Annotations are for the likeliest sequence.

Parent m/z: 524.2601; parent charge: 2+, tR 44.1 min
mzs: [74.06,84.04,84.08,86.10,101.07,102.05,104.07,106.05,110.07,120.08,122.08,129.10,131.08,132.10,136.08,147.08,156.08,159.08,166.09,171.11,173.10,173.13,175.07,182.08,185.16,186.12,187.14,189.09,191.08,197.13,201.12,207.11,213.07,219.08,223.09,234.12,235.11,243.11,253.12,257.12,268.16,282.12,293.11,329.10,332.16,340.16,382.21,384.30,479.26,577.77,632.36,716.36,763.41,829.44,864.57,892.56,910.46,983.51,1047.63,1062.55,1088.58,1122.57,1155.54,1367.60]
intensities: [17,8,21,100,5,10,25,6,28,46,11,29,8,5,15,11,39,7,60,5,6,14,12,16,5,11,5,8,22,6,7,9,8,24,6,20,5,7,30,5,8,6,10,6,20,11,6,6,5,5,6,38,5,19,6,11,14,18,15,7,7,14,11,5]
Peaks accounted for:
- 84.04: Imm-E-H2O
- 86.10: Imm-L/I
- 102.05: Imm-E
- 132.10: y_1
- 191.08: a_2
- 219.08: b_2
- 268.16: b_3-CH4SO
- 332.16: b_3
- 716.36: y_6
- 829.44: y_7
Sequence: M[Oxidation]AISERPDL (0.90)
Modifications: oxidation on M1
Elemental formula: C43H74N12O16S
Cleavages seen: 3 of 8
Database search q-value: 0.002
Protein: RRP12-like protein (RRP12, Q5JTH9)
Residues: 649-657
Order not fixed by the main ion series: M1-A2, S4-D8

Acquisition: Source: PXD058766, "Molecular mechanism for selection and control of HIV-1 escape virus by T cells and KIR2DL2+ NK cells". The study's record names Homo sapiens and Human immunodeficiency virus 1. Digestion: none; peptides measured without protease treatment. Spectra from Q Exactive HF.